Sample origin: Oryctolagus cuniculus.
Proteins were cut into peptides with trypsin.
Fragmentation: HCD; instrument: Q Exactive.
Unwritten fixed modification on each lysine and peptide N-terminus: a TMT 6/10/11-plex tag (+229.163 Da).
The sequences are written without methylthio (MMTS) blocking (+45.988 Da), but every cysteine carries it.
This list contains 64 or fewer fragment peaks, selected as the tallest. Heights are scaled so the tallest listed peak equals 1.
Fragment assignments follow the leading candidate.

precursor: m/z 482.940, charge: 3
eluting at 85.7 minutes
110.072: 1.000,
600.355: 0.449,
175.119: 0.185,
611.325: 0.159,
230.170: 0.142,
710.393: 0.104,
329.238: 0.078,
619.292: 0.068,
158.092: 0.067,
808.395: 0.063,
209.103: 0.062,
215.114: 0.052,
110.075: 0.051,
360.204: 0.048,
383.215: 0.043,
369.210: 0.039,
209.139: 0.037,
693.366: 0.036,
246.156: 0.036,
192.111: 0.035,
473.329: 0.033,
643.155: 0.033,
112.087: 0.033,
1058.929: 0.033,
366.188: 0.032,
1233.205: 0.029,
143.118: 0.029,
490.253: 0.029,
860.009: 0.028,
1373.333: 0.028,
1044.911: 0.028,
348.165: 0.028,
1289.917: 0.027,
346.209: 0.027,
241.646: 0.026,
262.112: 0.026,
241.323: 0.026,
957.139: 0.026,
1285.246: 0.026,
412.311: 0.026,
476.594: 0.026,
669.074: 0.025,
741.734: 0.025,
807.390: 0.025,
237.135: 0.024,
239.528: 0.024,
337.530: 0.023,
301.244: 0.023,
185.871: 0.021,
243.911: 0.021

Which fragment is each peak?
{"110.07": "imm. H", "112.09": "imm. R-17", "158.09": "y1-17", "175.12": "y1", "192.11": "y3(2+)", "209.10": "int HA", "209.14": "int HV-28", "230.17": "tag ion", "237.14": "int HV", "241.65": "y4(2+)", "246.16": "y2", "301.24": "a1", "329.24": "b1", "360.20": "b5-18(2+)", "366.19": "y3-17", "369.21": "b5(2+)", "383.22": "y3", "600.36": "b4", "611.33": "y5", "693.37": "y6-17", "710.39": "y6"}

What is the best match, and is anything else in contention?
{"VVGDHVEVHAR": "99%"}

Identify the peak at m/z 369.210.
The peak at m/z 369.210 comes from b5(2+), that is, the first 5 residues (VVGDH), charge 2+.